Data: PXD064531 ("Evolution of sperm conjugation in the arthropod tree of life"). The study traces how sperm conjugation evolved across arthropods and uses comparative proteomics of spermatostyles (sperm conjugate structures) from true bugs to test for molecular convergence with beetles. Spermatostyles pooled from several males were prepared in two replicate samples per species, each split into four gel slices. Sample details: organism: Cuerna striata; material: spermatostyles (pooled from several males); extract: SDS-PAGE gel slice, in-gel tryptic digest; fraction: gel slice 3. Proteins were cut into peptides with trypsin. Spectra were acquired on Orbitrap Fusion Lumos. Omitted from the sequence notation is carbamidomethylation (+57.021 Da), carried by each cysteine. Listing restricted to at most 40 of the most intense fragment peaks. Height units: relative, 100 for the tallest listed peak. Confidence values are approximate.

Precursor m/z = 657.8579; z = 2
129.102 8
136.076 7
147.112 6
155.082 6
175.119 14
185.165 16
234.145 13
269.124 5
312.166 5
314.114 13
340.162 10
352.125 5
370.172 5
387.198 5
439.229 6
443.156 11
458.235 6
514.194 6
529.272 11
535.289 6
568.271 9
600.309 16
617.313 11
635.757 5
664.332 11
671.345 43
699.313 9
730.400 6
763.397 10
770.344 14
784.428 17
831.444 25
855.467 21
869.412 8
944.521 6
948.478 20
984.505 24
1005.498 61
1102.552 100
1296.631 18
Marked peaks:
m/z 147.112: y_1 +K
m/z 234.145: y_2 +S
m/z 535.289: y_5 +MAV
m/z 664.332: y_6 +E
m/z 763.397: y_7 +V
m/z 948.478: y_10 +GGA
m/z 1005.498: y_11 +G
m/z 1102.552: y_12 +P
m/z 129.102: y_1-H2O
m/z 185.165: a_2
m/z 155.082: internal-PG
m/z 269.124: internal-PGGG
m/z 340.162: internal-PGGGA
m/z 439.229: internal-PGGGAV
Possible identities:
- LVPGGGAVEMAVSK [almost certain]
Modified residues: none
Elemental formula: C57H99N15O18S
Share of listed intensity explained: 46%
Backbone bonds with an ion: 8 of 13
Source protein: T-complex protein 1 subunit gamma (g.27907, A0A1B6F2A8)
Position in protein: 363-376
Residues whose order the peaks leave open: L1-V2, G5-A7, M10-V12